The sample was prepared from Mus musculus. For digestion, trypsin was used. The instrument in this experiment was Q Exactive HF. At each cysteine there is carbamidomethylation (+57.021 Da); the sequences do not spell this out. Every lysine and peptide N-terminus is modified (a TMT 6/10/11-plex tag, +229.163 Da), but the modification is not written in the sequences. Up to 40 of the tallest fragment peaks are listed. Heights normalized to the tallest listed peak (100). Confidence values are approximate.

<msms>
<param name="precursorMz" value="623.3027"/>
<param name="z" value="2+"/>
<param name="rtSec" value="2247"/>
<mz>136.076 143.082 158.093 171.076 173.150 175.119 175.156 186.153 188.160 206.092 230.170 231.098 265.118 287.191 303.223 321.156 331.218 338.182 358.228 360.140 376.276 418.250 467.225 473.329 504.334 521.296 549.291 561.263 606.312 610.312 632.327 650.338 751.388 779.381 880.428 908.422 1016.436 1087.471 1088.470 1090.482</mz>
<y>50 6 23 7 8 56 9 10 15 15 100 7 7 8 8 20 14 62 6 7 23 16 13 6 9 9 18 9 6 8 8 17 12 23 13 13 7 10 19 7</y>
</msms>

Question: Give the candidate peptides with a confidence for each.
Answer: TSMTEEYR
Assignment confidence: almost certain
Close rivals: none found

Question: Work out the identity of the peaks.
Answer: Y immonium at 136.08, y(1)-NH3 at 158.09, y(1) at 175.12, cleaved tag at 230.17, int. TE at 231.10, a(1) at 303.22, y(2)-NH3 at 321.16, b(1) at 331.22, y(2) at 338.18, int. TEE at 360.14, b(2) at 418.25, y(3) at 467.23, a(3) at 521.30, b(3) at 549.29, b(4)-H2O at 632.33, b(4) at 650.34, a(5) at 751.39, b(5) at 779.38, a(6) at 880.43, b(6) at 908.42

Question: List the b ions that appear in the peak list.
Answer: b1, b2, b3, b4, b5 and b6.

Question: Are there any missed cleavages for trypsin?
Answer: It has none.

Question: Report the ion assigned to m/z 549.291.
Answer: The peak at m/z 549.291 is the ion b(3), which here means the first 3 residues (TSM), charge 1+.